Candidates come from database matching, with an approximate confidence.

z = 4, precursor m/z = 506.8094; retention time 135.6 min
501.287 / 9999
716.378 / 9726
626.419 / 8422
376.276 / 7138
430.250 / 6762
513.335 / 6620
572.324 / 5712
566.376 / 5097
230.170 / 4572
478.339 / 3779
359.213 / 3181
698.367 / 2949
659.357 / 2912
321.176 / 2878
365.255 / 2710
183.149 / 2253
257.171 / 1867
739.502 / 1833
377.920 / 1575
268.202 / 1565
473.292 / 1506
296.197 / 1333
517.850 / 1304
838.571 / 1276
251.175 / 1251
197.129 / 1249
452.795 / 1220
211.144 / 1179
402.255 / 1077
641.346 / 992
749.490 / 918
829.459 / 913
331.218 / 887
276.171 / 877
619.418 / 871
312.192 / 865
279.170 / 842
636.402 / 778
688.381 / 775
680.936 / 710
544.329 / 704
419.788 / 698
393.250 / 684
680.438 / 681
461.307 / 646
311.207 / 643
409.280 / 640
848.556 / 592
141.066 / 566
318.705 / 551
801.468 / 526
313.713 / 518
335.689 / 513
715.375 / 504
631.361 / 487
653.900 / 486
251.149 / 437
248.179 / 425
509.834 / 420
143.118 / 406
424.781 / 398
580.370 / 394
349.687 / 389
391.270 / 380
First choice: (tmt)-EAAASGLPLM(ox)VIIHK(tmt), 80% or (tmt)-EAAASGLP(ox)LMVIIHK(tmt), 10%
Same sequence; the site is what is uncertain.
Source protein: Thioredoxin domain-containing protein 12 (TXNDC12, O95881)
Taxon: Homo sapiens
Peak annotations (top candidate):
501.287 / 9999 = b(3)
716.378 / 9726 = b(6)
626.419 / 8422 = y(3)
376.276 / 7138 = y(1)
430.250 / 6762 = b(2)
513.335 / 6620 = y(2)
572.324 / 5712 = b(4)
566.376 / 5097 = unassigned
230.170 / 4572 = intact tag
478.339 / 3779 = unassigned
359.213 / 3181 = b(1)
698.367 / 2949 = b(6)-H2O
659.357 / 2912 = b(5)
321.176 / 2878 = unassigned
365.255 / 2710 = unassigned
183.149 / 2253 = LP-CO internal
257.171 / 1867 = y(2)(2+)
739.502 / 1833 = y(4)
377.920 / 1575 = unassigned
268.202 / 1565 = unassigned
473.292 / 1506 = a(3)
296.197 / 1333 = unassigned
517.850 / 1304 = unassigned
838.571 / 1276 = y(5)
251.175 / 1251 = unassigned
197.129 / 1249 = unassigned
452.795 / 1220 = unassigned
211.144 / 1179 = LP internal
402.255 / 1077 = a(2)
641.346 / 992 = b(5)-H2O
749.490 / 918 = unassigned
829.459 / 913 = b(7)
331.218 / 887 = a(1)
276.171 / 877 = unassigned
619.418 / 871 = unassigned
312.192 / 865 = unassigned
279.170 / 842 = unassigned
636.402 / 778 = unassigned
688.381 / 775 = a(6)
680.936 / 710 = unassigned
544.329 / 704 = a(4)
419.788 / 698 = y(5)(2+)
393.250 / 684 = unassigned
680.438 / 681 = unassigned
461.307 / 646 = unassigned
311.207 / 643 = unassigned
409.280 / 640 = unassigned
848.556 / 592 = unassigned
141.066 / 566 = unassigned
318.705 / 551 = unassigned
801.468 / 526 = a(7)
313.713 / 518 = y(3)(2+)
335.689 / 513 = unassigned
715.375 / 504 = unassigned
631.361 / 487 = a(5)
653.900 / 486 = unassigned
251.149 / 437 = IH internal
248.179 / 425 = unassigned
509.834 / 420 = unassigned
143.118 / 406 = unassigned
424.781 / 398 = unassigned
580.370 / 394 = unassigned
349.687 / 389 = unassigned
391.270 / 380 = unassigned

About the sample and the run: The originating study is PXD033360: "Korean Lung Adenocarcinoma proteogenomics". Organism of origin: Homo sapiens. Sample conditions: material: lung tissue; clinical group: never-smoker lung adenocarcinoma without EGFR or ALK alteration; extract: tryptic peptides, high-pH reversed-phase fraction, global proteome; fraction: 19. enzyme=trypsin. Run on Q Exactive, fragmented with HCD.